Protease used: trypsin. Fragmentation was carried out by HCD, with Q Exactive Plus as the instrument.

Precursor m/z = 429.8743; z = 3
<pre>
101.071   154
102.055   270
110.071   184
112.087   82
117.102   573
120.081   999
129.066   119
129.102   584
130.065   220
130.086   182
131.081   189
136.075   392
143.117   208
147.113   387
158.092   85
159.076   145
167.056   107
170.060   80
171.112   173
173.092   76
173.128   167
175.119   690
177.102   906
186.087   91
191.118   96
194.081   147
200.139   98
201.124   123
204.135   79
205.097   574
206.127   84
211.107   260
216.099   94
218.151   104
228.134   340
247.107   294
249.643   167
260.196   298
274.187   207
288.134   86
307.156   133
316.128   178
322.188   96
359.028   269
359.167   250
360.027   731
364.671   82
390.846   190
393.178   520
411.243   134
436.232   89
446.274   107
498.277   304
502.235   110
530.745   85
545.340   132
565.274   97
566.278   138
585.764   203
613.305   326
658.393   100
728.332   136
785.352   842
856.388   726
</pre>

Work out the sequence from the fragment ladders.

For the precursor at m/z 429.8743 in charge state 3+, the neutral mass is 1286.601 Da.

The y ladder begins at 19.018 (water plus a proton) and is read from the C-terminus:
y1 175.119: +156.101 = R
y2 274.187: +99.068 = V
y3 411.243: +137.056 = H
y4 498.277: +87.034 = S
y5 613.305: +115.028 = D
y6 728.332: +115.027 = D
y7 785.352: +57.020 = G
y8 856.388: +71.036 = A
Gap between the last y ion and the whole peptide (MH+): 431.22 = residues left unassigned

Combined: <431.22>AGDDSHVR. These steps give only the mass of each gap.

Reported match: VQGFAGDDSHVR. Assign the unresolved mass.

431.22: VQGF, 431.217 by calculation
The peptide's calculated mass is 1286.600 Da.

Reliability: very strong
Assigned peaks: y1 (175.119), y2 (274.187), y3 (411.243), y3 2+ (206.127), y4 (498.277), y4 2+ (249.643), y5 (613.305), y5 2+ (307.156), y6 (728.332), y6 2+ (364.671), y7 (785.352), y7 2+ (393.178), y8 (856.388), y9 2+ (502.235), y10 2+ (530.745), b2 (228.134), y1-NH3 (158.092), y11-H2O 2+ (585.764), b2-NH3 (211.107), a2 (200.139), internal-AG (129.066), internal-GF-CO (177.102), internal-QG (186.087), internal-GF (205.097), immonium Q (101.071), immonium H (110.071), immonium R-NH3 (112.087), immonium F (120.081)